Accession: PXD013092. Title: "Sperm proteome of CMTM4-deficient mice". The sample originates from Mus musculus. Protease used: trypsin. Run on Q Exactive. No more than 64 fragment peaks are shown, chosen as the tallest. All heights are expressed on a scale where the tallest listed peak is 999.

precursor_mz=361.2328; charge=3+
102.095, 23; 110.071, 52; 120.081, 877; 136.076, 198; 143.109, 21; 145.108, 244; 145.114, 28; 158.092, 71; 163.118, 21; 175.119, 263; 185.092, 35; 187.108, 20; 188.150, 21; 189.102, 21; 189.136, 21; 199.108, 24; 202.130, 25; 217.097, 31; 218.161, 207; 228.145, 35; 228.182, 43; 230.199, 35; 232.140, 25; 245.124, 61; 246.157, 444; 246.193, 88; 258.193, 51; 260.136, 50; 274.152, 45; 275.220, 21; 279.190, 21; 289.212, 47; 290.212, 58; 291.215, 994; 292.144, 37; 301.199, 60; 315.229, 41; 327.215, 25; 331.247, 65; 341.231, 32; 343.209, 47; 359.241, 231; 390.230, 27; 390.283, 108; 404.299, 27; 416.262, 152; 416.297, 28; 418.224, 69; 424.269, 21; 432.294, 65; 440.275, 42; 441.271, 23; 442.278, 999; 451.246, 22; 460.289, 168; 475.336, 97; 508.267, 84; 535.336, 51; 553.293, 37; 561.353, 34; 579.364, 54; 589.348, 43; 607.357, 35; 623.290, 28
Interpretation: [+144.1021]-TLTFIAK[+144.1021] 85%
Elemental formula: C46[13C]6H88N10[15N]2O12 | Monoisotopic mass: 1080.6787 Da | Error: -1.9 ppm | Share of listed intensity explained: 65% | Cleavages seen: 5 of 6 | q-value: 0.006 | From protein: B box and SPRY domain-containing protein (Bspry, Q80YW5) | Protein's organism: Mus musculus | Stretches of unproven order: I5-A6
Peak labels: imm(F) (120.081) | intact tag (145.108) | a1 (218.161) | b1 (246.157) | y1 (291.215) | a2 (331.247) | b2-H2O (341.231) | b2 (359.241) | a3 (432.294) | b3-H2O (442.278) | b3 (460.289) | y3 (475.336) | a4 (579.364) | b4-H2O (589.348) | b4 (607.357)